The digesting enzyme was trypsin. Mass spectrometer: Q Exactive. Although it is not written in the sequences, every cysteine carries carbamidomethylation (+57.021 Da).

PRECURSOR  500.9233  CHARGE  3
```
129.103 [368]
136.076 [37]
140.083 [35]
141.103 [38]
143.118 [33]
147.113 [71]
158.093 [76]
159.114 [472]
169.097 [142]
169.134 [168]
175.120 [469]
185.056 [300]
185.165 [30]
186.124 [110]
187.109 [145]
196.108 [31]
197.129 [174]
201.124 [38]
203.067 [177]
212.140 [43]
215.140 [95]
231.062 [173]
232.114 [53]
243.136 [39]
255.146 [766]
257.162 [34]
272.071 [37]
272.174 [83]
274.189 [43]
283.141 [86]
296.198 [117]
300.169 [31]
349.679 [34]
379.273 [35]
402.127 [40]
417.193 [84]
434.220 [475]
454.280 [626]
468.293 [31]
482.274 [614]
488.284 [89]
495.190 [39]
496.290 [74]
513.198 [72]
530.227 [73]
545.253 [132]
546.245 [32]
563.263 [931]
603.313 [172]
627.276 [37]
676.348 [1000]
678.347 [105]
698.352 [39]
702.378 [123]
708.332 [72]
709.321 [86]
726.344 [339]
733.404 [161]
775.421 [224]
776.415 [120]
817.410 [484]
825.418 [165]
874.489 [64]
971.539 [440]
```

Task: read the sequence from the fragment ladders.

The precursor at m/z 500.9233 with charge 3+ has a neutral mass of 1499.748 Da.

Here is the y series, read from the C-terminus and starting from water plus a proton (19.018):
y1 175.120: +156.102 = R
y2 274.189: +99.069 = V
y3 434.220: +160.031 = C(+57.02)
y4 563.263: +129.043 = E
y5 676.348: +113.085 = L/I
y6 775.421: +99.073 = V
y7 874.489: +99.068 = V
y8 971.539: +97.050 = P
Mass difference, last y ion to MH+: 529.22 = residues left unassigned

b series, reading in from the N-terminus, initial value a proton (1.007):
b2 231.062: +230.055 = maybe D + D
b4 402.127: +171.065 = a gap that could be G + N
b5 530.227: +128.100 = K
b6 627.276: +97.049 = P
b7 726.344: +99.068 = V
b8 825.418: +99.074 = V

Reading, N- to C-terminus: <230.055><171.065>KPVVLECVR (unresolved stretches are given as masses). L = Leu or Ile.

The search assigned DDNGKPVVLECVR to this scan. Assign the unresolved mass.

The gap of 230.055 is DD, calculated 230.054.
The gap of 171.065 is NG, calculated 171.064.
The whole peptide comes to 1499.740 Da, against 1499.748 measured.

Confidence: 0.99
Annotated peaks: y1 175.120; y2 274.189; y3 434.220; y4 563.263; y5 676.348; y6 775.421; y7 874.489; y8 971.539; b2 231.062; b4 402.127; b5 530.227; b6 627.276; b7 726.344; b8 825.418; y1-NH3 158.093; y2-NH3 257.162; y3-NH3 417.193; y4-H2O 545.253; b5-NH3 513.198; b7-H2O 708.332; b7-NH3 709.321; a2 203.067; a7 698.352; int(PV-CO) 169.134; int(GK) 186.124; int(PV) 197.129; int(LE-CO) 215.140; int(LE) 243.136; int(PVV) 296.198; int(NGK) 300.169